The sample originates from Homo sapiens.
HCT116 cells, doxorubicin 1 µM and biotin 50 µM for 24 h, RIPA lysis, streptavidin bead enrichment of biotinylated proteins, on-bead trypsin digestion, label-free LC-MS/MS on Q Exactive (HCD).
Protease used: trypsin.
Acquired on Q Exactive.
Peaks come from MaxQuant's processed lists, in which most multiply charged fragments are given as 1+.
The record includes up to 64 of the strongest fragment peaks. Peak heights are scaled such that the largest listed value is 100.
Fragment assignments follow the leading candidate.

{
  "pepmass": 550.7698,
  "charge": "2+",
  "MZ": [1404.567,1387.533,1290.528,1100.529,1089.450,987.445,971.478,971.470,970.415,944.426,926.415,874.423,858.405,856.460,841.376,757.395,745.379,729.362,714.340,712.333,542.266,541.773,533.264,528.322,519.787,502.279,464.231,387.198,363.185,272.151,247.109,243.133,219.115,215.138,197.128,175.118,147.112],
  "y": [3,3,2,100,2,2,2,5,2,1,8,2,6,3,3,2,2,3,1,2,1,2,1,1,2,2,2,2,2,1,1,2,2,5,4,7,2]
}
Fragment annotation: 175.12 y1+ +R, 387.20 y3+ +PD, 272.15 y4++ +R, 729.36 y6+ +GE, 858.41 y7+ +E, 987.45 y8+ +E, 243.13 b2+ +IE, 714.34 b6+, 926.42 b8+ +PD, 712.33 y6-NH3+, 841.38 y7-NH3+, 970.42 y8-NH3+, 215.14 a2+, 1100.53 p+
Possible peptides:
1. IEEGERPDR - 99%
Modifications: none
Calculated mass: 1099.5258 Da
Error: -0.7 ppm
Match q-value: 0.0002
Protein: Helicase MOV-10 (MOV10, Q9HCE1)
Measured neutral mass: 1099.525 Da